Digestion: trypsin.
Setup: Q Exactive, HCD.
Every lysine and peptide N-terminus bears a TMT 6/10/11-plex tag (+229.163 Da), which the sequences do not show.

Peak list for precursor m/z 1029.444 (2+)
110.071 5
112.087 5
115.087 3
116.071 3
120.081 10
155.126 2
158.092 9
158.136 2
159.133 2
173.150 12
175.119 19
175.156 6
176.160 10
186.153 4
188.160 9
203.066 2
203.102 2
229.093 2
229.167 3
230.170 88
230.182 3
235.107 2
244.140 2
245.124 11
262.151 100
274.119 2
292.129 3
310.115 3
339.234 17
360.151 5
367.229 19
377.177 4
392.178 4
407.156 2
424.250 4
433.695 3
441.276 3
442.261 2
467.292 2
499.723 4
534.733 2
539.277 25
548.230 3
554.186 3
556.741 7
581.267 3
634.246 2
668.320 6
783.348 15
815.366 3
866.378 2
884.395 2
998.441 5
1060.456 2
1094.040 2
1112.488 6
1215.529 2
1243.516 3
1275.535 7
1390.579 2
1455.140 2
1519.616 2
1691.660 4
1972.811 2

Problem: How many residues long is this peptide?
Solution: 16 residues.

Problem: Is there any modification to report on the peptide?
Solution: None to report.

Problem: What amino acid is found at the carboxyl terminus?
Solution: Arginine, R.

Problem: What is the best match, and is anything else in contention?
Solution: HGDEDTNNMFSGFDSR 0.99

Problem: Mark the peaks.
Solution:
110.071	imm. H
112.087	imm. R-NH3
120.081	imm. F
158.092	y1-NH3
175.119	y1
203.066	int. DS
229.093	int. NN
230.170	tag ion
235.107	int. FS
244.140	y2-H2O
245.124	y2-NH3
262.151	y2
274.119	int. FSG-H2O
292.129	int. FSG
339.234	a1
360.151	y3-NH3
367.229	b1
377.177	y3
407.156	int. SGFD
424.250	b2
539.277	b3
548.230	b8-NH3++
556.741	b8++
581.267	y5
668.320	b4
783.348	b5
815.366	y7
866.378	b6-H2O
884.395	b6
998.441	b7
1060.456	y9
1112.488	b8
1215.529	a9
1243.516	b9
1275.535	y11
1390.579	b10
1519.616	y13
1691.660	y15